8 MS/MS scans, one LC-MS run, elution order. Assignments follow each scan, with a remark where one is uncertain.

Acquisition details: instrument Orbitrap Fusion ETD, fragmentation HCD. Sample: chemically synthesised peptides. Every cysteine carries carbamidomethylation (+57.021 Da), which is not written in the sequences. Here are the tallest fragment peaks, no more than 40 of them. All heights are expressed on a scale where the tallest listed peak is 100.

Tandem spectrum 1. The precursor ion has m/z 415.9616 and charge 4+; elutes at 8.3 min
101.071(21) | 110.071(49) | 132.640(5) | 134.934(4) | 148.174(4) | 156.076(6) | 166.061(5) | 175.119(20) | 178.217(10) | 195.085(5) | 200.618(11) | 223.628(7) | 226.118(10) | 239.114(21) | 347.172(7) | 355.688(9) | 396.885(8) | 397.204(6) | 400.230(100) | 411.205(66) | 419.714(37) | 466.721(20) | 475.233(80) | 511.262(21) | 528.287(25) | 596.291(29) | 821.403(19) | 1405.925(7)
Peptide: SHRSQPQQPSQPQR (confidence 99%)
Mods: none | Share of listed intensity explained: 78% | Cleavages seen: 7 of 13 | Precursor neutral mass: 1659.817 Da | Termini: one end was not made by the enzyme | Stretches of unproven order: S1-Q5, P9-S10, P12-Q13
Identified fragments:
400.230: y3
475.233: b8^2
411.205: b7^2
110.071: imm(H)
596.291: b5
528.287: y4
511.262: y4-NH3
101.071: imm(Q)
466.721: b8-NH3^2
175.119: y1
821.403: b7
200.618: y3^2
226.118: internal QP
347.172: b6^2

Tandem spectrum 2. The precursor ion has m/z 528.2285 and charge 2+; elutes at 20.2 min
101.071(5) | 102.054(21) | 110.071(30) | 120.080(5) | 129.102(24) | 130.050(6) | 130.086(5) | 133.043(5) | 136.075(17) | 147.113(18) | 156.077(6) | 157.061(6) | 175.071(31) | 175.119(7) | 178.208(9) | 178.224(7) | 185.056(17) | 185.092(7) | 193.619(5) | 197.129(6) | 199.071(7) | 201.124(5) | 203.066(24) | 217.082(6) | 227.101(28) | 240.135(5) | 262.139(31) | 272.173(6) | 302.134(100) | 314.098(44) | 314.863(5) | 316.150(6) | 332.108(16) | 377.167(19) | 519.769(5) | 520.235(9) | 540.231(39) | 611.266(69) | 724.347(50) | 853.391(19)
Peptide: DSELAYDDK (confidence 99%)
Mods: none | Share of listed intensity explained: 63% | Cleavages seen: 7 of 8 | Precursor neutral mass: 1054.442 Da | Termini: one end was not made by the enzyme | Stretches of unproven order: D1-S2
Identified fragments:
611.266: y5
724.347: y6
314.098: b3-H2O
540.231: y4
175.071: a2
262.139: y2
203.066: b2
129.102: y1-H2O
102.054: imm(E)
377.167: y3
853.391: y7
147.113: y1
136.075: imm(Y)
185.056: b2-H2O
332.108: b3
199.071: internal SE-H2O
217.082: internal SE
130.086: y1-NH3

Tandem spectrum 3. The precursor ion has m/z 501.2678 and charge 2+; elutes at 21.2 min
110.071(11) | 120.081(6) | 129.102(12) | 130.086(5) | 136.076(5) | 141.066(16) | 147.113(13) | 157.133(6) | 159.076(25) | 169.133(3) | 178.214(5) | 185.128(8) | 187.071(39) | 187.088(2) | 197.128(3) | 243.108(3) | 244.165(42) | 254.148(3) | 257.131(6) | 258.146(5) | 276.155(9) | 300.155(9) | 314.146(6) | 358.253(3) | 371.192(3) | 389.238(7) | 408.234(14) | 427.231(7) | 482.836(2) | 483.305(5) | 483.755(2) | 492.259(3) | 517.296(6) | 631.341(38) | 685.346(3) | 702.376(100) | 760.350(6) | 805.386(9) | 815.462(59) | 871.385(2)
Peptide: GEIANQLEK (confidence 99%)
Mods: none | Share of listed intensity explained: 74% | Cleavages seen: 7 of 8 | Precursor neutral mass: 1000.521 Da | Stretches of unproven order: G1-E2
Identified fragments:
702.376: y6
815.462: y7
187.071: b2
631.341: y5
159.076: a2
408.234: y7^2
147.113: y1
129.102: y1-H2O
300.155: b3
276.155: y2
185.128: internal IA
389.238: y3
427.231: internal IANQ
157.133: internal IA-CO
314.146: internal ANQ
517.296: y4
130.086: y1-NH3
258.146: y2-H2O
371.192: b4
243.108: internal NQ
685.346: y6-NH3
492.259: precursor-H2O^2

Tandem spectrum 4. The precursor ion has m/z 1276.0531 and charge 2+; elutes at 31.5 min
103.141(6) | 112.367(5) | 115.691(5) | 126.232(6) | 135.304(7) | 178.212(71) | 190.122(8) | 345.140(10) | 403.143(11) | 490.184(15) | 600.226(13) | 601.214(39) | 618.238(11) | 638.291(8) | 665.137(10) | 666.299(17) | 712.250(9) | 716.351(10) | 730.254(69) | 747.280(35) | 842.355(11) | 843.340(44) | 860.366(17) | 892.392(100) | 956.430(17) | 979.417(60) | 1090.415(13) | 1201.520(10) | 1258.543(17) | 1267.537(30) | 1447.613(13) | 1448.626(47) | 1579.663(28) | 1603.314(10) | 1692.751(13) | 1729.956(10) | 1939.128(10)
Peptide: QESSGEEIIMGDPAQSPESKDSTE (confidence 90%)
Mods: none | Share of listed intensity explained: 64% | Cleavages seen: 9 of 23 | Precursor neutral mass: 2550.092 Da | Termini: one end was not made by the enzyme | Stretches of unproven order: Q1-S3, S4-E6, I9-M10, G11-D12, P13-Q15, P17-E18, S19-E24
Identified fragments:
892.392: y8
730.254: b7-NH3
979.417: y9
843.340: b8-NH3
601.214: b6-NH3
747.280: b7
1267.537: precursor-NH3^2
666.299: y6
956.430: b9-NH3
1258.543: b12-H2O
860.366: b8
600.226: b6-H2O
1447.613: y14
842.355: b8-H2O
618.238: b6
403.143: internal SGEE
345.140: b3
638.291: y12^2

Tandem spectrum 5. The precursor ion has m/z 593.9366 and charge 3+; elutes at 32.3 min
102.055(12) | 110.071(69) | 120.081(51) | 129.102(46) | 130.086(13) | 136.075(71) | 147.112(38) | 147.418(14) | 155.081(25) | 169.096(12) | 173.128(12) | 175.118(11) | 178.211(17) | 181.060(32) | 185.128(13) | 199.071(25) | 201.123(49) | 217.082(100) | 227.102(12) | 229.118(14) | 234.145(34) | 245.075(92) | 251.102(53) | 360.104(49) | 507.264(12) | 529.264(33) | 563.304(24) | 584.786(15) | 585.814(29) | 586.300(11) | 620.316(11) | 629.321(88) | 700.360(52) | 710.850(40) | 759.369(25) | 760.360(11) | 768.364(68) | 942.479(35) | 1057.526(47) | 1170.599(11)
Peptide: DEDYSLDEIHTEVSK (confidence 99%)
Mods: none | Share of listed intensity explained: 79% | Cleavages seen: 10 of 14 | Precursor neutral mass: 1778.788 Da | Termini: one end was not made by the enzyme | Stretches of unproven order: D1-E2, E8-I9, T11-V13
Identified fragments:
217.082: a2
245.075: b2
629.321: y11^2
136.075: imm(Y)
110.071: imm(H)
768.364: y13^2
251.102: internal YS
700.360: y6
360.104: b3
201.123: internal SL
1057.526: y9
129.102: y1-H2O
710.850: y12^2
147.112: y1
942.479: y8
234.145: y2
529.264: y9^2
759.369: y13-H2O^2
563.304: y5
229.118: internal LD
130.086: y1-NH3
102.055: imm(E)
173.128: internal SL-CO
620.316: y11-H2O^2
1170.599: y10

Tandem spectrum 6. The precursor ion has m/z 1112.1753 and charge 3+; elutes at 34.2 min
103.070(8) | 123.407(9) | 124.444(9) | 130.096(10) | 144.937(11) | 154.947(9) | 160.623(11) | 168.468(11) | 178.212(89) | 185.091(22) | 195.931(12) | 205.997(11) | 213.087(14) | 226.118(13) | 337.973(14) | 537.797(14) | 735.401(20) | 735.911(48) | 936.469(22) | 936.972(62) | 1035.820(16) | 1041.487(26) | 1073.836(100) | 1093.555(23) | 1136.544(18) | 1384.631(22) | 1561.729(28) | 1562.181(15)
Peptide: DPPQECSTFSPTDSGEEPGQ[Deamidated]LSPGVQFQRR (confidence 15%); alternatively DPPQECSTFSPTDSGEEPGQLSPGVQFQ[Deamidated]RR (confidence 15%); alternatively DPPQECSTFSPTDSGEEPGQLSPGVQ[Deamidated]FQRR (confidence 15%); alternatively DPPQECSTFSPTDSGEEPGQLSPGVQFQRR selected as M+1 (confidence 15%)
Precursor neutral mass: 3333.504 Da
Identified fragments under the best match:
1073.836: y29^3
936.972: y17^2
735.911: y13^2
1561.729: y28^2
1041.487: y28^3
1093.555: y20^2
185.091: a2
1384.631: y25^2
213.087: b2
537.797: y9^2

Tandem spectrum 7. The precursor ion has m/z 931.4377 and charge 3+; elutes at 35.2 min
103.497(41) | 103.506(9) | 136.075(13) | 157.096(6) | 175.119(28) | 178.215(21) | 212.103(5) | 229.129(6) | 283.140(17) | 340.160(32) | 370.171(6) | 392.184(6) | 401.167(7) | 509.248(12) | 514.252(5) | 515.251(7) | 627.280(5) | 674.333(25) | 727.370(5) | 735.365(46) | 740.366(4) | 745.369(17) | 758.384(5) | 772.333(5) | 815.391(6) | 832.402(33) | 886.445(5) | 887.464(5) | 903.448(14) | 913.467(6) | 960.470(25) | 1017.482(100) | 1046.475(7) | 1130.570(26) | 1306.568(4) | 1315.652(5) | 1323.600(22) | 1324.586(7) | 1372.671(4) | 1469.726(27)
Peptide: SPGQFGALGACYNPGGQLGGASAGAYHAR (confidence 99%)
Mods: only the fixed ones | Share of listed intensity explained: 81% | Cleavages seen: 16 of 28 | Precursor neutral mass: 2791.291 Da | Termini: one end was not made by the enzyme | Stretches of unproven order: S1-Q4, F5-L8, Y12-N13, G16-Q17, G24-A28
Identified fragments:
1017.482: y11
735.365: y16^2
832.402: y8
340.160: internal PGGQ
175.119: y1
1469.726: y16
1130.570: y12
674.333: y6
960.470: y10
1323.600: b13
283.140: internal PGQ
745.369: y7
903.448: y9
136.075: imm(Y)
509.248: y11^2
1046.475: b11
1324.586: b13 iso1
157.096: a2
370.171: b4
229.129: y2-NH3
815.391: b9
1315.652: y14
886.445: b10
627.280: b7-H2O
212.103: internal NP
758.384: b8
740.366: b8-H2O
1306.568: b13-NH3
1372.671: y15

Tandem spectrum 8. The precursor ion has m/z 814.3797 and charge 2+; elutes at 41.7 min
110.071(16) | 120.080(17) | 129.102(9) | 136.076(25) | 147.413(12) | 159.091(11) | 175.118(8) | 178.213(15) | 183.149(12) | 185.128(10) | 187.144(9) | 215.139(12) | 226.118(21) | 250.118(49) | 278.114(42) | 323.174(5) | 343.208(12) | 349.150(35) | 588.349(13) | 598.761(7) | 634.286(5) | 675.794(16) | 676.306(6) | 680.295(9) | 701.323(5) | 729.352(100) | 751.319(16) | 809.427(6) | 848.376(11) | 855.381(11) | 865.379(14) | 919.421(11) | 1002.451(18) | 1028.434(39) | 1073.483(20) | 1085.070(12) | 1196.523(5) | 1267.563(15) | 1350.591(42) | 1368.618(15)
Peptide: NYAFTMHYPAATLAG (confidence 99%)
Mods: none | Share of listed intensity explained: 55% | Cleavages seen: 7 of 14 | Precursor neutral mass: 1626.745 Da | Termini: one end was not made by the enzyme | Stretches of unproven order: N1-Y2, F4-H7, P9-A10, L13-G15
Identified fragments:
250.118: a2
278.114: b2
1350.591: b12-H2O
1028.434: b8
349.150: b3
136.076: imm(Y)
120.080: imm(F)
675.794: b12-H2O^2
110.071: imm(H)
1368.618: b12
1267.563: b11
865.379: b7
215.139: internal TL
343.208: y4-H2O
185.128: internal LA
187.144: internal TL-CO
598.761: b10^2
676.306: b12-NH3^2
1196.523: b10
634.286: b11^2